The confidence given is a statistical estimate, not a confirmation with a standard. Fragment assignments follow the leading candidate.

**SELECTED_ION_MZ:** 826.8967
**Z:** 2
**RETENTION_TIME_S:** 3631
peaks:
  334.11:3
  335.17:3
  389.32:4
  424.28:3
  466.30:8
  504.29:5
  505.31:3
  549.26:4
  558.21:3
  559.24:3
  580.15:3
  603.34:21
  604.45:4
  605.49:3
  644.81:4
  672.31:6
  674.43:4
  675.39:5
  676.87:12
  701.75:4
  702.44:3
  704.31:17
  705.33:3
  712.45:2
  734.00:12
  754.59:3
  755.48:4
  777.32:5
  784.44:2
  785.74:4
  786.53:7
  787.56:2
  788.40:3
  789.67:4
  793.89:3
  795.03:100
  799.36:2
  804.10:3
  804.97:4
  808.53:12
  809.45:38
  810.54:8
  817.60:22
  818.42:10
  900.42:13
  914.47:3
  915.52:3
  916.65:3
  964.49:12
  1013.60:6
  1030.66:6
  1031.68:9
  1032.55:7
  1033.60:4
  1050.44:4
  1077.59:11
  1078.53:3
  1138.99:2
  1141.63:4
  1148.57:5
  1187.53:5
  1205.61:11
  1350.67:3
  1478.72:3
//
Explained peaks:
466.30  y3+
603.34  y4+
704.31  y5+
964.49  y7+
1077.59  y8+
1148.57  y9+
1205.61  y10+
676.87  y11++
734.00  y12++
1050.44  b10+
1187.53  b11+
1350.67  b12+
1478.72  b13+
799.36  y6-H2O+
558.21  b6-H2O+
559.24  b6-NH3+
672.31  b7-NH3+
604.45  y4+ M+1
705.33  y5+ M+1
1078.53  y8+ M+1
Peptide call: GENFGALM(+15.99)ITHYQR
Chance of being right: 99%
PTMs: oxidation on M8
Calculated monoisotopic mass: 1651.7777 Da
Explained intensity: 30%
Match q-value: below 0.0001
Protein: FeS assembly ATPase SufC (sufC, A0A0H3K7Q2)
Neutral mass: 1651.779 Da
Order taken from the database: G1-E2, M8-I9

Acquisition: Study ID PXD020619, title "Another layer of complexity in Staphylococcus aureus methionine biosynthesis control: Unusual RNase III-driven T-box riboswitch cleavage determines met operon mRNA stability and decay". Source species: Staphylococcus aureus subsp. aureus str. Newman. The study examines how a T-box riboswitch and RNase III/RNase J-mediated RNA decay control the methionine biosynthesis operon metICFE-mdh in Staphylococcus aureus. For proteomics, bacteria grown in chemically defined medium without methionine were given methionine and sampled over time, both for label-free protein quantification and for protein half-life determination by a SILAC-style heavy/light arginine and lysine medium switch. Recorded for this sample: strain: Newman; material: cells; medium: chemically defined medium without methionine; treatment: methionine addition after methionine deprivation; dose: 10 mM methionine; time: 60 min after methionine addition; method: Orbitrap Elite, label-free. Peptides were produced with trypsin as the protease. The data were collected using CID fragmentation. The fragment scans are low resolution (about ±0.5 m/z).